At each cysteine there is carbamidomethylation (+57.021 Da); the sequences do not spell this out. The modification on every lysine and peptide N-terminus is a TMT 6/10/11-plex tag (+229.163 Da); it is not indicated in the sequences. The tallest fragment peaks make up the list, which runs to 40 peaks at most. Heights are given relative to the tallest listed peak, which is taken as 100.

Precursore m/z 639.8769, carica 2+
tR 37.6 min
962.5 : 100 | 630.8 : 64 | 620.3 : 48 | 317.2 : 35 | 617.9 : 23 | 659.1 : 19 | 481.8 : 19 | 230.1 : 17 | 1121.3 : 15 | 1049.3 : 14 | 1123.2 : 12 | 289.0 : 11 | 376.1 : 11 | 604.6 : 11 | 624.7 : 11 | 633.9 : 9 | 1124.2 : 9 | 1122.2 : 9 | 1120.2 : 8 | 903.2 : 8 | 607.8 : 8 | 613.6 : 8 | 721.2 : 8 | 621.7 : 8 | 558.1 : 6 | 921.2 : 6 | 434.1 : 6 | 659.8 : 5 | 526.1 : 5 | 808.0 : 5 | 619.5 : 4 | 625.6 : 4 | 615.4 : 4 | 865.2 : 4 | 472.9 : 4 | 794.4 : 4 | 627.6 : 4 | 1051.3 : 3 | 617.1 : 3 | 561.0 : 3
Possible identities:
#1 SPGSTPFK 99%
Modified residues: only the fixed ones | Error: +0.6 ppm | Explained intensity: 60% | Bond coverage: 5 of 7 | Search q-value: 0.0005 | Protein: LIM and calponin homology domains-containing protein 1 (Limch1, Q3UH68) | Species: Mus musculus | Observed mass: 1277.739 Da | Order not shown by the fragments: G3-S4, P6-F7
Assignments: {"a1": 289.0, "b1": 317.2, "y1": 376.1, "y7++": 481.8, "b4": 558.1, "y3": 620.3, "p-H2O++": 630.8, "b5": 659.1, "y4": 721.2, "y6": 865.2, "b7": 903.2, "y7": 962.5}

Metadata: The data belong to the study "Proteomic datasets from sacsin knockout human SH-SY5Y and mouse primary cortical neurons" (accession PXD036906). The sample under study is from Mus musculus. The digest was prepared with trypsin. Fragmentation type: CID. Fragment tolerance: 0.5 m/z.